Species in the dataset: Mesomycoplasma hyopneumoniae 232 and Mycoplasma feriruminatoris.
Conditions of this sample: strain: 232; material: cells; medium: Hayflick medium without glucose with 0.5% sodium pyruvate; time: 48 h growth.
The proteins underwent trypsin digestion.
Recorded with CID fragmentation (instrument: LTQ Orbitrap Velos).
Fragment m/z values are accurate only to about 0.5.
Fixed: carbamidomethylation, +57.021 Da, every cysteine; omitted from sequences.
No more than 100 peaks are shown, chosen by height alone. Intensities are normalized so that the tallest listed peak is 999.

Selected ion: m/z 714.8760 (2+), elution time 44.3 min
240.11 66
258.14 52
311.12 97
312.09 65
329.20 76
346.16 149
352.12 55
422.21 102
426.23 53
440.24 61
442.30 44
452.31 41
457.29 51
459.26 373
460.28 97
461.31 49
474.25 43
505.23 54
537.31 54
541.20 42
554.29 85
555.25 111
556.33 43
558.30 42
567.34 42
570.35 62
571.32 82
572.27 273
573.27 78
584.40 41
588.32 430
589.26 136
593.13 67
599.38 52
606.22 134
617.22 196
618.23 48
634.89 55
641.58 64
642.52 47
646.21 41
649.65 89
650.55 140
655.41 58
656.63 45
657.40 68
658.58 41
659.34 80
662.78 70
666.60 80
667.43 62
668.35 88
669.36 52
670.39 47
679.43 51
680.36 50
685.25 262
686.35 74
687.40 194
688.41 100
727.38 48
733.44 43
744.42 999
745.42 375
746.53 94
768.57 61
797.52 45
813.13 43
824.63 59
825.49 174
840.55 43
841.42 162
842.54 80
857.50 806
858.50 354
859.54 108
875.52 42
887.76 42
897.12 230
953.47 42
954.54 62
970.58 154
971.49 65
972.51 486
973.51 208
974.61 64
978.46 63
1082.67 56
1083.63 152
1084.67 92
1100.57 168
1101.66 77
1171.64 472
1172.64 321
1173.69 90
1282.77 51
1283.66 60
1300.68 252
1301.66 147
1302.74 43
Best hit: KEAQDLGVEIGNR
Estimated confidence: 99%
Modifications: none | Molecular formula: C59H101N19O22 | Theoretical neutral mass: 1427.7369 Da | Mass error: +0.4 ppm | Matched intensity: 71% | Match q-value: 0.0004 | From protein: Endo-1,4-beta-glucanase (celM, Q601F0) | Species: Mesomycoplasma hyopneumoniae | Observed mass: 1427.737 Da | Stretches of unproven order: G11-R13
Peak annotations:
- y7, 744.42
- y8, 857.50
- y9, 972.51
- y11, 1171.64
- y5, 588.32
- y7 isotope, 745.42
- y4, 459.26
- y8 isotope, 858.50
- y11 isotope, 1172.64
- b5, 572.27
- b6, 685.25
- y12, 1300.68
- y9 isotope, 973.51
- y6, 687.40
- y10, 1100.57
- b8, 841.42
- b9, 970.58
- b10, 1083.63
- y3, 346.16
- y12 isotope, 1301.66
- y5 isotope, 589.26
- b5-NH3, 555.25
- y6 isotope, 688.41
- y4 isotope, 460.28
- b3-H2O, 311.12
- b10 isotope, 1084.67
- b6-NH3, 668.35
- b5-H2O, 554.29
- y5-NH3, 571.32
- b8 isotope, 842.54
- b5 isotope, 573.27
- y10 isotope, 1101.66
- b6 isotope, 686.35
- a6, 657.40
- b2-H2O, 240.11
- b9 isotope, 971.49
- y5-H2O, 570.35
- y9-H2O, 954.54
- b4-NH3, 440.24
- y12-NH3, 1283.66
- b2, 258.14
- b4, 457.29
- y7-NH3, 727.38
- y4-NH3, 442.30
- y8-NH3, 840.55
- b5-NH3 isotope, 556.33
- b9-NH3, 953.47